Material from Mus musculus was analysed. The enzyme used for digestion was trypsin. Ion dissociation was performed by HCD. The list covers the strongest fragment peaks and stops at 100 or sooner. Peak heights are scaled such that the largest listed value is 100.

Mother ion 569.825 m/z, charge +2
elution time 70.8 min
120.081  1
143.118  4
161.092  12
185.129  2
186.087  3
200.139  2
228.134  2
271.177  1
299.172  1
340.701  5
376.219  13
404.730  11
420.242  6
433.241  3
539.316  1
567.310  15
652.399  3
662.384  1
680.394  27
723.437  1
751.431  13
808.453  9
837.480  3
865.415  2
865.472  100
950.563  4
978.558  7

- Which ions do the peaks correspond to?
  - imm. F, 120.081
- y2, 161.092
- internal-LA, 185.129
- internal-AGG, 186.087
- internal-GGI, 228.134
- internal-LAGG, 299.172
- b1, 420.242
- a2, 539.316
- b2, 567.310
- a3, 652.399
- b3-H2O, 662.384
- b3, 680.394
- a4, 723.437
- b4, 751.431
- b5, 808.453
- a6, 837.480
- b6, 865.472
- a7, 950.563
- b7, 978.558

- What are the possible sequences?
  [TMTpro]-DFLAGGIAA
Probability: 0.99